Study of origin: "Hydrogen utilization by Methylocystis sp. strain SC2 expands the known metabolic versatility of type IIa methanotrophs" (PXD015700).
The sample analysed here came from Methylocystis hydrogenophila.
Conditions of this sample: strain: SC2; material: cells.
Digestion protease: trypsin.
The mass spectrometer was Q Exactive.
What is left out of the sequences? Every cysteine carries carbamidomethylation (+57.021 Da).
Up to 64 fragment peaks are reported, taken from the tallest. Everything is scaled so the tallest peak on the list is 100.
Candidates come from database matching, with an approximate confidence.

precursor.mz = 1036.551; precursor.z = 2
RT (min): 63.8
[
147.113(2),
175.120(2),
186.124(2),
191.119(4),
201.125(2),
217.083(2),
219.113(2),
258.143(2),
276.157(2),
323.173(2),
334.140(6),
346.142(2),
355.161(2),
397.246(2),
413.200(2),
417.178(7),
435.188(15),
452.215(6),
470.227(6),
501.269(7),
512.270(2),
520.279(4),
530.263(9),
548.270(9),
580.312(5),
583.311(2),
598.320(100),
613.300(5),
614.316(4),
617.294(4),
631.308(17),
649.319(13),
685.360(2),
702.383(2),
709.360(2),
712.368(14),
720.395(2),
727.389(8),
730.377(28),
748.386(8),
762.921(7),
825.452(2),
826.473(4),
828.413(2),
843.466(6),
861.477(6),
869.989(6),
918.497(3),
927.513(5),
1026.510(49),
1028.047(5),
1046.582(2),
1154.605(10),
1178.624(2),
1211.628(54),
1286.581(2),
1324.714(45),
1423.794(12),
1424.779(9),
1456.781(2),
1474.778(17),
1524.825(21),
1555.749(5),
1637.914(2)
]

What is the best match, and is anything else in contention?
1. AFDTLTVIGKPTTEPPQEK - 0.99

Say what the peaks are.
{"y1": 147.113, "int(GK)": 186.124, "a2": 191.119, "int(TV)": 201.125, "int(DT)": 217.083, "b2": 219.113, "y2-H2O": 258.143, "y2": 276.157, "int(PPQ)": 323.173, "b3": 334.140, "int(PQE)": 355.161, "b4-H2O": 417.178, "b4": 435.188, "int(EPPQ)": 452.215, "y4": 501.269, "a5": 520.279, "b5-H2O": 530.263, "b5": 548.270, "y5-H2O": 580.312, "y5": 598.320, "b6-H2O": 631.308, "b6": 649.319, "y6-H2O": 709.360, "a7": 720.395, "b7-H2O": 730.377, "b7": 748.386, "y14^2": 762.921, "y7": 828.413, "b8-H2O": 843.466, "b8": 861.477, "y16^2": 869.989, "b9": 918.497, "y9": 1026.510, "parent-NH3^2": 1028.047, "b10": 1046.582, "y10": 1154.605, "y11": 1211.628, "y12": 1324.714, "y13": 1423.794, "b14-H2O": 1456.781, "b14": 1474.778, "y14": 1524.825, "y15": 1637.914}

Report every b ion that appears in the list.
b2, b3, b4, b5, b6, b7, b8, b9, b10 and b14.

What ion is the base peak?
m/z 598.320, ion y5, the last 5 residues (PPQEK), charge 1+.

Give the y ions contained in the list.
y1, y2, y4, y5, y7, y9, y10, y11, y12, y13, y14, y15 and y16.